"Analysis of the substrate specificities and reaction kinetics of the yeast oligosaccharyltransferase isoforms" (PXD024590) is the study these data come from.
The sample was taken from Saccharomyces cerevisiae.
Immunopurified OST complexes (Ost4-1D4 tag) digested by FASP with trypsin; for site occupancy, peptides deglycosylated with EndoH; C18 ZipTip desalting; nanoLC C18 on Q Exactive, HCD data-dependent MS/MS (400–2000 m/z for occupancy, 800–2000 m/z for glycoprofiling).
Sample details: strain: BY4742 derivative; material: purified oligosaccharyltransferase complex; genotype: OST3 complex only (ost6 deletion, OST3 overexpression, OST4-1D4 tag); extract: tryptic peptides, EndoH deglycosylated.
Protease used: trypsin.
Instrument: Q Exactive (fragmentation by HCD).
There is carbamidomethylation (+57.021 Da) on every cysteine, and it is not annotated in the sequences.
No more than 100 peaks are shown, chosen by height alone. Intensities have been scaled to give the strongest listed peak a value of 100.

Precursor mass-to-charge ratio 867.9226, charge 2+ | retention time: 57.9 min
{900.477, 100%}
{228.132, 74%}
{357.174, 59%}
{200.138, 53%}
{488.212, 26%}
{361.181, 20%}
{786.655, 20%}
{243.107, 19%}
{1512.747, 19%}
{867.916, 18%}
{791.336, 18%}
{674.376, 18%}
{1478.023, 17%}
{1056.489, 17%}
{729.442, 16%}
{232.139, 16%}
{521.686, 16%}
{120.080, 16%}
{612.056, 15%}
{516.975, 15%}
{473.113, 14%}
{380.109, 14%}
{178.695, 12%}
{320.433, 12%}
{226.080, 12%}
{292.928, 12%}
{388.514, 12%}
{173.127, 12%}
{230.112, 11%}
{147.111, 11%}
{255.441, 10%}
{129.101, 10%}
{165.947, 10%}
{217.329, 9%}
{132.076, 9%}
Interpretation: NLEMAFEPEIKDNGK
Conf.: good
Lower-ranked matches: none in contention
Modified residues: none
Theoretical neutral mass: 1733.8294 Da
Precursor mass error: +0.7 ppm
Explained intensity: 52%
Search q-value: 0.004
From protein: Dolichyl-diphosphooligosaccharide--protein glycosyltransferase subunit SWP1 (SWP1, Q02795)
Residues: 91-105
Protein's organism: Saccharomyces cerevisiae
Measured neutral mass: 1733.831 Da
Stretches of unproven order: N1-L2, A5-E7, P8-E9, I10-G14
Identified fragments:
* 147.11 = y(1)
* 674.38 = y(6)
* 900.48 = y(8)
* 228.13 = b(2)
* 357.17 = b(3)
* 488.21 = b(4)
* 129.10 = y(1)-H2O
* 200.14 = a(2)
* 867.92 = parent++
* 120.08 = immonium F